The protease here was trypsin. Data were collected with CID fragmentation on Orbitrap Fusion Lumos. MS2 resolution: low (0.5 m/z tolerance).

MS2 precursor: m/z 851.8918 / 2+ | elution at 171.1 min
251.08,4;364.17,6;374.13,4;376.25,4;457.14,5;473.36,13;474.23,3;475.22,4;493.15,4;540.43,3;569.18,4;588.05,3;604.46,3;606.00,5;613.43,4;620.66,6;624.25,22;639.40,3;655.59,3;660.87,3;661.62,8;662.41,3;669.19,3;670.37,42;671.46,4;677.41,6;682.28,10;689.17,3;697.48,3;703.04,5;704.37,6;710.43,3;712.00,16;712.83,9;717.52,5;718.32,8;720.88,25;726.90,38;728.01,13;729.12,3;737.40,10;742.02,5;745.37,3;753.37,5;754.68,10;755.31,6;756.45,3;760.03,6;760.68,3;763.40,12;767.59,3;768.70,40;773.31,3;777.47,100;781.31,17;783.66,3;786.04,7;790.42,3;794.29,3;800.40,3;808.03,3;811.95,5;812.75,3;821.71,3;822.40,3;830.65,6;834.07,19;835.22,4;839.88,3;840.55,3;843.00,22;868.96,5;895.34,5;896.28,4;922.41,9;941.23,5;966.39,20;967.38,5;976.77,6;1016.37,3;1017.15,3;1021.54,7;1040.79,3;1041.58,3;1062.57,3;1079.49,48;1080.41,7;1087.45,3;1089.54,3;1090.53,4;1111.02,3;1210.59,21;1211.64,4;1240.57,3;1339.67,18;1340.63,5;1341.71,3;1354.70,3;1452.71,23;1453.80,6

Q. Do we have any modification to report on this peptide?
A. Modifications to report: none.

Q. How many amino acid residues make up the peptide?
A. 15 amino acid residues.

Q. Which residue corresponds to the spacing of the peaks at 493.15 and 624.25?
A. It works out to 131.10, which fits methionine (M) (residue mass 131.04).

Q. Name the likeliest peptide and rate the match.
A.
  DNHSDIVNAIMELTM	99%

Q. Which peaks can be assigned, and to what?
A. b14++ = 777.47, b10 = 1079.49, b12++ = 670.37, b13++ = 726.90, b13 = 1452.71, y5 = 624.25, parent-H2O++ = 843.00, b11 = 1210.59, b9 = 966.39, b12 = 1339.67, b7 = 781.31, b7-H2O = 763.40, b6 = 682.28, y6 = 737.40, y8 = 922.41, b10 13C = 1080.41, y9 = 1021.54, b13 13C = 1453.80, y3 = 364.17, b12 13C = 1340.63, b8 = 895.34, a7 = 753.37, b9 13C = 967.38, b5 = 569.18, b11 13C = 1211.64, y4 = 493.15, y2 = 251.08, y4-H2O = 475.22, y7-H2O = 790.42, b10-NH3 = 1062.57

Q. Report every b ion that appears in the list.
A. b5, b6, b7, b8, b9, b10, b11, b12, b13 and b14.

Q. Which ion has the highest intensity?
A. The peak at m/z 777.47 comes from b14++, that is, the first 14 residues (DNHSDIVNAIMELT), charge 2+.

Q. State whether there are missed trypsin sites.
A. No missed sites.

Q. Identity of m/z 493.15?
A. mz=493.15; ion=y4; description=the last 4 residues (ELTM), charge 1+